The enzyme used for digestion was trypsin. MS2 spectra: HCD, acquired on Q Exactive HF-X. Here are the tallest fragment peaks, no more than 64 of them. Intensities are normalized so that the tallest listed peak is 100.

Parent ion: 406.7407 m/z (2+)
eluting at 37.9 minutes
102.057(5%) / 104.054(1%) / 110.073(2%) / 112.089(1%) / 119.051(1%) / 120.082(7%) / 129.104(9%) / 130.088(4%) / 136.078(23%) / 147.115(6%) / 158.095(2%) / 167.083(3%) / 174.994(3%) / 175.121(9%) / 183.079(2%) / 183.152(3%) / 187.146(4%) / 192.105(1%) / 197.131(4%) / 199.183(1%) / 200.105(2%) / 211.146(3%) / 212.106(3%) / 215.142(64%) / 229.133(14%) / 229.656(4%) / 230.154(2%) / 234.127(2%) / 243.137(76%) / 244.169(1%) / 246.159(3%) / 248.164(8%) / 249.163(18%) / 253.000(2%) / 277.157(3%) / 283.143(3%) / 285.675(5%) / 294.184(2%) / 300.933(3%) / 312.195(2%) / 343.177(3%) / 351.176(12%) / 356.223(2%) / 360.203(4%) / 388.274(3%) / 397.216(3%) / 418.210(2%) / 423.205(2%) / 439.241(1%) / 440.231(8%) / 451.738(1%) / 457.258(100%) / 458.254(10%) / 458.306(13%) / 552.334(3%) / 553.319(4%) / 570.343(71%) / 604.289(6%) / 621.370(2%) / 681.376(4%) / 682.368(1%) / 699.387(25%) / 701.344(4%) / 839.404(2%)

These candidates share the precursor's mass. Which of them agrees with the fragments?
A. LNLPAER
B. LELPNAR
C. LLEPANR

B. Series b and y, matched ions: 2 for A, 10 for B and 6 for C.

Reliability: 99%
Peak labels:
- imm E, 102.057
- imm R-NH3, 112.089
- y1-NH3, 158.095
- y1, 175.121
- internal LP-CO, 183.152
- internal LP, 211.146
- internal PN, 212.106
- a2, 215.142
- y4^2, 229.133
- b2, 243.137
- y2, 246.159
- internal PNA, 283.143
- y5^2, 285.675
- y3-NH3, 343.177
- b3, 356.223
- y3, 360.203
- y4-NH3, 440.231
- y4, 457.258
- y5-NH3, 553.319
- y5, 570.343
- y6-H2O, 681.376
- y6, 699.387